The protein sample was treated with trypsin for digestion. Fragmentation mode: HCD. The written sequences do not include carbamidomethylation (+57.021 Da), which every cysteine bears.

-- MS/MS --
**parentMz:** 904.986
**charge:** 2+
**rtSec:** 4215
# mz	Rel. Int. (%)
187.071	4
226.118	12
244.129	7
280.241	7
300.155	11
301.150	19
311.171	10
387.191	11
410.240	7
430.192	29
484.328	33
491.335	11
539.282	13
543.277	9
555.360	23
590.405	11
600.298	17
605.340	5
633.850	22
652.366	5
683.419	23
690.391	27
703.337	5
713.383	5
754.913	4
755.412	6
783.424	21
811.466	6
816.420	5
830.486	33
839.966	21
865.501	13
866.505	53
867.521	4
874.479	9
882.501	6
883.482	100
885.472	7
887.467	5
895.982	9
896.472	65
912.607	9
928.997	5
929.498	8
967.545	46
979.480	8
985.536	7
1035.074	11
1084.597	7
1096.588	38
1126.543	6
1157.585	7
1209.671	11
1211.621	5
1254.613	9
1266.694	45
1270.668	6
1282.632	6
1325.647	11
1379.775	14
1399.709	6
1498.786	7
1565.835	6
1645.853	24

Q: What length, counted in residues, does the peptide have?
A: It has 16 residues.

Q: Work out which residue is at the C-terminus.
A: It is arginine (R).

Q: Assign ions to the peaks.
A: 484.328 -> y_4; 555.360 -> y_5 +A; 683.419 -> y_6 +Q; 830.486 -> y_7 +F; 967.545 -> y_8 +H; 1096.588 -> y_9 +E; 1209.671 -> y_10 +L; 605.340 -> y_10²⁺; 1266.694 -> y_11 +G; 633.850 -> y_11²⁺; 1379.775 -> y_12 +L; 690.391 -> y_12²⁺; 754.913 -> y_13²⁺ +E; 1565.835 -> y_14 +G; 783.424 -> y_14²⁺; 839.966 -> y_15²⁺ +L; 244.129 -> b_2 +(+43.01)-SL; 301.150 -> b_3 +G; 430.192 -> b_4 +E; 543.277 -> b_5 +L; 600.298 -> b_6 +G; 713.383 -> b_7 +L; 979.480 -> b_9 +EH; 1126.543 -> b_10 +F; 1254.613 -> b_11 +Q; 1325.647 -> b_12 +A; 226.118 -> b_2-H2O; 703.337 -> b_13-NH3²⁺; 895.982 -> precursor-H2O²⁺; 896.472 -> precursor-NH3²⁺; 187.071 -> internal GE; 300.155 -> internal LGE; 410.240 -> internal QAPL; 755.412 -> y_13²⁺ M+1

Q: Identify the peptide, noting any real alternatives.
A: (+43.01)-SLGELGLEHFQAPLVR
Match confidence: high
Alternative assignments: none